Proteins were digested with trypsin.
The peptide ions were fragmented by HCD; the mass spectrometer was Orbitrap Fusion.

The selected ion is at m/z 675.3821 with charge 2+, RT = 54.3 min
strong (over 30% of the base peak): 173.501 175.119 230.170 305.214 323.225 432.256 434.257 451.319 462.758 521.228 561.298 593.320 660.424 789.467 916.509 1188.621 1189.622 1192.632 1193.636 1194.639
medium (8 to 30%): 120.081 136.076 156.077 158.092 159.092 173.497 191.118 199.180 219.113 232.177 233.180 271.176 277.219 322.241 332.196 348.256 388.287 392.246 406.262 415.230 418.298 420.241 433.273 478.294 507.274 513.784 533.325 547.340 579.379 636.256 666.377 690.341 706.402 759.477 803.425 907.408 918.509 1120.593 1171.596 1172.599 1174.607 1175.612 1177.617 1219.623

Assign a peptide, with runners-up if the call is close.
[+304.2071]-ELLEESGLR
Conf.: 99%

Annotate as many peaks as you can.
175.119: y1, 432.256: y4, 561.298: y5, 690.341: y6, 803.425: y7, 916.509: y8, 434.257: b1, 547.340: b2, 660.424: b3, 789.467: b4, 918.509: b5, 158.092: y1-17, 271.176: y2-17, 415.230: y4-17, 406.262: a1, 666.377: parent-18(2+), 305.214: cleaved tag

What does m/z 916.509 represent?
The identity of the m/z 916.509 peak is y8: the last 8 residues (LLEESGLR), charge 1+.

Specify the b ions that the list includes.
b1, b2, b3, b4 and b5.